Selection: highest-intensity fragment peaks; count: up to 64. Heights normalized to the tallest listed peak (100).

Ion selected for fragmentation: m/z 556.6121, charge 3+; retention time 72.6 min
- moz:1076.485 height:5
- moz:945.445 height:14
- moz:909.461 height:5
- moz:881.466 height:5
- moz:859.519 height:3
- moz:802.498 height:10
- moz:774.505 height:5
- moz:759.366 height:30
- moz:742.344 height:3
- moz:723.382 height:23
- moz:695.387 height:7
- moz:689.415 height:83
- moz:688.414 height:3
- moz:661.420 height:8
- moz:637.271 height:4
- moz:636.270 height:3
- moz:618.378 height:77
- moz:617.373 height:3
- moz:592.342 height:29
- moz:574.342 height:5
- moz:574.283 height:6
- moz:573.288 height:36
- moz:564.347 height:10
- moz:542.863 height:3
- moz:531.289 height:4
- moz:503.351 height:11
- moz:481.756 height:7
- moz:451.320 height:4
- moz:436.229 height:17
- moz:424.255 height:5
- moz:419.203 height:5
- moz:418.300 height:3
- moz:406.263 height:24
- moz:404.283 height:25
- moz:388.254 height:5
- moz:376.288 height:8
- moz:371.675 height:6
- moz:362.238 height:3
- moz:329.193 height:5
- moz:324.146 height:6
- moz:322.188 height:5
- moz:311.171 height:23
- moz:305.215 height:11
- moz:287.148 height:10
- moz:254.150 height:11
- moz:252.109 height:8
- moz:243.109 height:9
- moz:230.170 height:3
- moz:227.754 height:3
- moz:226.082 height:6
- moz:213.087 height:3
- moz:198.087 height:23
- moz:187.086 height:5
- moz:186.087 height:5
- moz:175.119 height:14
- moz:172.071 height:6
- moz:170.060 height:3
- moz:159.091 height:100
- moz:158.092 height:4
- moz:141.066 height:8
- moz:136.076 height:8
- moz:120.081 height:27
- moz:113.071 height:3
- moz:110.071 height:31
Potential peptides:
1. [TMTpro]-TWMWWHNFR, probability 0.99
Formula: C75[13C]7H107N19[15N]2O15S
Precursor mass error: -0.4 ppm
Cleavages seen: 8 of 8
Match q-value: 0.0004
Observed mass: 1666.814 Da
Order not fixed by the main ion series: none
Annotation: 110.07 (imm(H)), 120.08 (imm(F)), 158.09 (y1-NH3), 159.09 (imm(W)), 175.12 (y1), 252.11 (internal HN), 287.15 (y4^2), 305.22 (tag ion), 322.19 (y2), 324.15 (internal WH), 371.68 (y5-NH3^2), 406.26 (b1), 419.20 (y3-NH3), 436.23 (y3), 564.35 (a2), 573.29 (y4), 592.34 (b2), 695.39 (a3), 723.38 (b3), 742.34 (y5-NH3), 759.37 (y5), 881.47 (a4), 909.46 (b4), 945.45 (y6), 1076.49 (y7)

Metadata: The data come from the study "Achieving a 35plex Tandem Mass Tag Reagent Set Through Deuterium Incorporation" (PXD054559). Organism of origin: Homo sapiens. The study extends TMTpro isobaric tagging to a 35-plex set by adding deuterium-containing reporter variants, normalising non-deuterated and deuterated channels as separate sub-plexes joined by a bridge channel. The approach was applied to compare protein expression between human cell lines and to a cysteine chemoproteomics experiment for compounds binding Pin1 cysteine-113. Enzyme: trypsin. Fragmentation was done with HCD.